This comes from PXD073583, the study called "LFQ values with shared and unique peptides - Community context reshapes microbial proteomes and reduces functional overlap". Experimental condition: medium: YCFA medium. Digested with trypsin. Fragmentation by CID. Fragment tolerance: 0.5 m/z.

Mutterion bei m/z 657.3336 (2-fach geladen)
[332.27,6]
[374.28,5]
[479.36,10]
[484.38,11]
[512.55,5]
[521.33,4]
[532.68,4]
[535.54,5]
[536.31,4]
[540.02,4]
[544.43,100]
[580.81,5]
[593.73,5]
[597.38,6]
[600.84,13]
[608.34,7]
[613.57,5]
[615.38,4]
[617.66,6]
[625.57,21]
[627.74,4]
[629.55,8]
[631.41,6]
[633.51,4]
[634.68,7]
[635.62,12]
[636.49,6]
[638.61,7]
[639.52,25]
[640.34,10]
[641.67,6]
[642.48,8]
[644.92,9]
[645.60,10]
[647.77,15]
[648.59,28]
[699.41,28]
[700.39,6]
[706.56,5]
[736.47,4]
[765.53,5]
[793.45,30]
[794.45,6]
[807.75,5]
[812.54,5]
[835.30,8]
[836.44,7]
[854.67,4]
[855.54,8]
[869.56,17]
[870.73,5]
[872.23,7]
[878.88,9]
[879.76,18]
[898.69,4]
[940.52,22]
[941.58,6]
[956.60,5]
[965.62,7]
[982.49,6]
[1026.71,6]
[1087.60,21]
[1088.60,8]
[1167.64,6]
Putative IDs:
#1 LLFM(ox)GQEFGQK - 99%
Modified residues: oxidation on M4
Theoretical neutral mass: 1312.6486 Da
Mass error: +3.1 ppm
Share of listed intensity explained: 45%
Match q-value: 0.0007
Source protein: 1,4-alpha-glucan branching enzyme GlgB (glgB, A0A1M5ZPA4)
Organism: Butyrivibrio fibrisolvens
Precursor neutral mass: 1312.653 Da
Order not shown by the fragments: G9-Q10
Annotated peaks: 332.27 y(3); 479.36 y(4); 608.34 y(5); 736.47 y(6); 793.45 y(7); 940.52 y(8); 1087.60 y(9); 544.43 y(9)^2+; 600.84 y(10)^2+; 374.28 b(3); 521.33 b(4); 706.56 b(6); 982.49 b(8); 1167.64 b(10); 965.62 b(8)-17; 648.59 p-18^2+; 794.45 y(7) 13C; 941.58 y(8) 13C; 1088.60 y(9) 13C